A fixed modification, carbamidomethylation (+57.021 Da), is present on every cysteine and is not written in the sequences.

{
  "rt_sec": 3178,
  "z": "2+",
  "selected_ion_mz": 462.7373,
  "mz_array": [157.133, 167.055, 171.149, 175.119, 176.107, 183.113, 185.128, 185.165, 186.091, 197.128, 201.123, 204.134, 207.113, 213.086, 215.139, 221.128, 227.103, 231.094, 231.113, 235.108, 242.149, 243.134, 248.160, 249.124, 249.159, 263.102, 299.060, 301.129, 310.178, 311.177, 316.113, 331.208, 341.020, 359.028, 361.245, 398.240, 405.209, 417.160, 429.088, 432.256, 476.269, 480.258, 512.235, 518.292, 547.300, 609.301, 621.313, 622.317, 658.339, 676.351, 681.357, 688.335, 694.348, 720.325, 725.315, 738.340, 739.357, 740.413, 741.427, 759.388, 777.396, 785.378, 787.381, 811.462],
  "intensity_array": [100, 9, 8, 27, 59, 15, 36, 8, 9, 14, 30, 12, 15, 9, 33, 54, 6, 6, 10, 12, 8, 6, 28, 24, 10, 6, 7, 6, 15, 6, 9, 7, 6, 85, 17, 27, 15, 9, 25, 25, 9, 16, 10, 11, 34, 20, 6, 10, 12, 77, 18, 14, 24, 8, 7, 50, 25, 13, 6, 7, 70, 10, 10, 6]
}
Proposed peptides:
1. FTEADLTK (prob. 0.99)
PTMs: none
Calculated monoisotopic mass: 923.4600 Da
Error: +0.0 ppm
Backbone bonds with an ion: 6 of 7
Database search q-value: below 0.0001
Source protein: ADP-L-glycero-D-manno-heptose-6-epimerase (rfaD, O66675)
Precursor neutral mass: 923.460 Da
Fragment annotation:
mz,ion
248.160,y2
361.245,y3
476.269,y4
547.300,y5
676.351,y6
777.396,y7
249.124,b2
658.339,y6-H2O
759.388,y7-H2O
231.113,b2-H2O
221.128,a2
316.113,EAD internal
417.160,TEAD internal

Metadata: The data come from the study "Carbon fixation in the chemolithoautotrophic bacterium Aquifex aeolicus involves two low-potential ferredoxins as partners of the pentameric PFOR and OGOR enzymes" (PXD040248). Species sampled: Aquifex aeolicus. Sample conditions: strain: VF5; material: cells; medium: SME mineral medium with thiosulfate under H2/CO2; time: late exponential phase; extract: total protein extract (5% SDS), S-Trap digestion. Proteins were proteolysed with trypsin. Instrument: Q Exactive; fragmentation: HCD.